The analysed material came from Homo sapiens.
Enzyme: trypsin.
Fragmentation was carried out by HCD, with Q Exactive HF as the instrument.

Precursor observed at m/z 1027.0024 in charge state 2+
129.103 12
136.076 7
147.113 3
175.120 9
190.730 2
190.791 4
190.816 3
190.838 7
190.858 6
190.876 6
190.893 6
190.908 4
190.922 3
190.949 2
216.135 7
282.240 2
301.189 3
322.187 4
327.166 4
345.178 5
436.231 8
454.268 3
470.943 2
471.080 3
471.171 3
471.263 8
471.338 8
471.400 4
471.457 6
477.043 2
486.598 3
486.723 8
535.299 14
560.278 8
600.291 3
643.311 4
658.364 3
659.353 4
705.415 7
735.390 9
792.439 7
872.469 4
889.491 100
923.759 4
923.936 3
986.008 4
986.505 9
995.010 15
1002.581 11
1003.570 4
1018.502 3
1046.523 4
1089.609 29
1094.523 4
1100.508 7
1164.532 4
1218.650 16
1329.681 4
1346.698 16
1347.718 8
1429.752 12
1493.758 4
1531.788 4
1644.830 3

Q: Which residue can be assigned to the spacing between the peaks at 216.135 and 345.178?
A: The gap is 129.043, which matches glutamate (E), residue mass 129.043.

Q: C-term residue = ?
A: Arginine, R.

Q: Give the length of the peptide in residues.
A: Residue count: 18.

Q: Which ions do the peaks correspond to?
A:
175.120,y1 +R
322.187,y2 +F
436.231,y3 +N
535.299,y4 +V
705.415,y6 +GI
792.439,y7 +S
889.491,y8 +P
1002.581,y9 +L
1089.609,y10 +S
1218.650,y11 +E
1346.698,y12 +Q
1493.758,y13 +M[+15.9949]
216.135,b2 +SK
345.178,b3 +E
560.278,b5 +NT
1164.532,b10
872.469,y8-NH3
1329.681,y12-NH3
1429.752,y13-CH4SO
1644.830,y15-CH4SO
327.166,b3-H2O
643.311,b6-CH4SO
995.010,parent-CH4SO²⁺
1018.502,parent-NH3²⁺
454.268,int(PSGIV)

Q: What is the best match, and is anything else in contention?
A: SKENTM[+15.9949]QESLPSGIVNFR
ID confidence: very high, 99%

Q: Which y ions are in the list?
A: y1, y2, y3, y4, y6, y7, y8, y9, y10, y11, y12 and y13.